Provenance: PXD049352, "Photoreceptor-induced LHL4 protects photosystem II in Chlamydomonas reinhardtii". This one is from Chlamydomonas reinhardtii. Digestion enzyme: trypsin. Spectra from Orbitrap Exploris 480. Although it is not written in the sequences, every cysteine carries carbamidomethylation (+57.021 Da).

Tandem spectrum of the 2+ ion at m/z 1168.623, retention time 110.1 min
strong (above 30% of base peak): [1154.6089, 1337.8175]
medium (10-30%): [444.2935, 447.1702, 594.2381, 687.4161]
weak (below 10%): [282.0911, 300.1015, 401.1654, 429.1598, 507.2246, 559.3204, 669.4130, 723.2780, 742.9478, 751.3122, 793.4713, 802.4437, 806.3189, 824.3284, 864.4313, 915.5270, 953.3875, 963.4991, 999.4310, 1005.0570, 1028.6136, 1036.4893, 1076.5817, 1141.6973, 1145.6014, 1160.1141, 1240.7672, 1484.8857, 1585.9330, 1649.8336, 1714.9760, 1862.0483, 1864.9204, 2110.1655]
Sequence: M[Oxidation]PT[Dehydrated]FFETFPVLLLDKDGIVR
ID confidence: likely, 75%
Matched peaks: 444.2935 y(4)+, 559.3204 y(5)+, 687.4161 y(6)+, 802.4437 y(7)+, 915.5270 y(8)+, 1028.6136 y(9)+, 1141.6973 y(10)+, 1240.7672 y(11)+, 1337.8175 y(12)+, 669.4130 y(12)++, 1484.8857 y(13)+, 742.9478 y(13)++, 1585.9330 y(14)+, 793.4713 y(14)++, 1714.9760 y(15)+, 1862.0483 y(16)+, 1005.0570 y(17)++, 751.3122 b(6)+, 999.4310 b(8)+, 1649.8336 b(14)+, 1160.1141 precursor-NH3++, 507.2246 internal T[Dehydrated]FFE